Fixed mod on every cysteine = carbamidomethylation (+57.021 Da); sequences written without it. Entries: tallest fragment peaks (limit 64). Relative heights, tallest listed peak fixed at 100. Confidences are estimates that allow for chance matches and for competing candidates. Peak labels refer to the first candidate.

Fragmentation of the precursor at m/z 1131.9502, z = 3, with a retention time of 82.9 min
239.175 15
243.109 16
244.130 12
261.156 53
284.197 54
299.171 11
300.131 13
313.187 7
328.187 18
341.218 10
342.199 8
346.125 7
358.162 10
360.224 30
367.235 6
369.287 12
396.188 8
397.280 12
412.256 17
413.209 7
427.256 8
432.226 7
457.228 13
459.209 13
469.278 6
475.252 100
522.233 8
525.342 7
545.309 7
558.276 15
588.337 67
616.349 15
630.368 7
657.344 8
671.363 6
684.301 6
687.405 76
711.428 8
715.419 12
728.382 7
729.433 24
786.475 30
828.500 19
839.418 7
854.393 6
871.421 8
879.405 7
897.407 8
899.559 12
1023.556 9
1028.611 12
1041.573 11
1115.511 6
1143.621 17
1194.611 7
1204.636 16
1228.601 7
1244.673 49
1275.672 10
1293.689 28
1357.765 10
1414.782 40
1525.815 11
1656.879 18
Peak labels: {"y4+": 475.252, "y6+": 687.405, "y5+": 588.337, "b3+": 284.197, "y2+": 261.156, "y11+": 1244.673, "y13+": 1414.782, "y7+": 786.475, "y3+": 360.224, "b14+": 1293.689, "b8+": 729.433, "b9+": 828.500, "int VID": 328.187, "y15+": 1656.879, "int ALIN": 412.256, "y10+": 1143.621, "int NQ": 243.109, "b13-H2O+": 1204.636, "int DELV": 457.228, "int NQG": 300.131, "int ITDE": 459.209, "y2-NH3+": 244.130, "y8+": 899.559, "b4+": 397.280, "a4+": 369.287, "y9+": 1028.611, "int QGI": 299.171, "y14-NH3+": 1525.815, "b12-H2O+": 1041.573, "int DEL": 358.162, "b14-H2O+": 1275.672, "int LIN": 341.218, "y12+": 1357.765, "int VVID": 427.256, "b8-H2O+": 711.428, "b6+": 525.342, "int TDE": 346.125, "int LINQ": 469.278}
First choice: VALIGAGFVGSSYAFALINQGITDELVVIDVNK
Confidence in the match: 99%
Formula: C156H249N37O47; Error: +1.7 ppm; Bond coverage: 19 of 32; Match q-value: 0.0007; Order not shown by the fragments: V1-L3, G5-A6, G7-F8, G10-A14, F15-I18, N19-Q20, N32-K33

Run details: The sample: organism: Bacillus sp. The peptides result from digestion with trypsin.